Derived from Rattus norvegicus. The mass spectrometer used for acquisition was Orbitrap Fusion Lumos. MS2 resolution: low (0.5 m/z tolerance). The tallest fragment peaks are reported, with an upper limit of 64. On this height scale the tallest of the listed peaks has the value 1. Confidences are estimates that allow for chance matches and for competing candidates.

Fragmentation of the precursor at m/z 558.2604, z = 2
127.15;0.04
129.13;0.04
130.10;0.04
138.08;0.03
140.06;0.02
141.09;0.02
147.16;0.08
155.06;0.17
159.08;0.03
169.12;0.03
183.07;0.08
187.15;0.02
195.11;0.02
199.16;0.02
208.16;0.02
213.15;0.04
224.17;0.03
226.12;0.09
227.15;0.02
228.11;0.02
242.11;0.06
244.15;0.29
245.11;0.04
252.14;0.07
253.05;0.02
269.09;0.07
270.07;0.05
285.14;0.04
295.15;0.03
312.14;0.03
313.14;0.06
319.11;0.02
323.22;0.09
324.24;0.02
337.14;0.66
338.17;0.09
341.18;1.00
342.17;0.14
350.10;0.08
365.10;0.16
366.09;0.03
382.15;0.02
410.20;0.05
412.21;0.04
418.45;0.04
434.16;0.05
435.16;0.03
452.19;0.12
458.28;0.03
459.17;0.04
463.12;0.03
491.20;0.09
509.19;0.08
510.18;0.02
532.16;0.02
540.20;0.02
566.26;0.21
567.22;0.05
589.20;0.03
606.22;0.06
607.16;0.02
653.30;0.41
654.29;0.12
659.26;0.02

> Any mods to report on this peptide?
Yes. Modification entry: cyclisation to pyroglutamate on the N-terminus and phosphorylation on S3.

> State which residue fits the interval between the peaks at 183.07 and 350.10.
That is a gap of 167.03, so it matches serine (S) with phosphorylation (residue mass 167.00).

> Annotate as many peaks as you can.
- y1, 147.16
- y2, 244.15
- y3, 341.18
- y4, 412.21
- y6, 566.26
- y7, 653.30
- b2, 183.07
- b3, 350.10
- b4, 463.12
- y1-18, 129.13
- y2-18, 226.12
- y3-18, 323.22
- b3-98, 252.14
- b4-98, 365.10
- b5-98, 452.19
- b5-18, 532.16
- b6-18, 589.20
- b7-98, 606.22
- a2, 155.06
- b6-98 or y5, 509.19
- b4-98 iso1, 366.09
- y6 iso1, 567.22
- y7 iso1, 654.29

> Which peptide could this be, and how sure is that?
(pyro)-QAS(ph)ISGPAPPK
Est. probability: 98%
Next best: none in contention

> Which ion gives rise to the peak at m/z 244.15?
You are looking at y2 at m/z 244.15, which corresponds to the last 2 residues (PK), charge 1+.

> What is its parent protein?
Synapsin-1 (Syn1, P09951), residues 564 to 574.